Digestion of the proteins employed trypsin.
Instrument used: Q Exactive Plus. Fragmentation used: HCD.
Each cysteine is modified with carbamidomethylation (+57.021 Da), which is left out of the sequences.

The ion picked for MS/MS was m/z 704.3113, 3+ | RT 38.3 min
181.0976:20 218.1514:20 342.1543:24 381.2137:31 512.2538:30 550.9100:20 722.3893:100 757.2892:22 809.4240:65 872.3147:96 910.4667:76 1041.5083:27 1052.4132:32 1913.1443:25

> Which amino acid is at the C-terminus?
The residue is lysine (K).

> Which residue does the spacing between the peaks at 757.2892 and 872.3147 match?
Subtraction gives 115.0255, which matches the residue mass of aspartate (D) (115.0269).

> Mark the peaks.
218.1514 is y_2 +AK, 381.2137 is y_3 +Y, 512.2538 is y_4 +M, 722.3893 is y_6 +PL, 809.4240 is y_7 +S, 910.4667 is y_8 +T, 1041.5083 is y_9 +M, 342.1543 is b_3 +FGH, 757.2892 is b_7, 872.3147 is b_8 +D, 1052.4132 is b_10-H2O

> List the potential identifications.
FGHNEGDDPTMTSPLMYAK
Probability correct: 99%

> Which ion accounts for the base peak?
The signal at m/z 722.3893 corresponds to y_6, namely the last 6 residues (PLMYAK), charge 1+.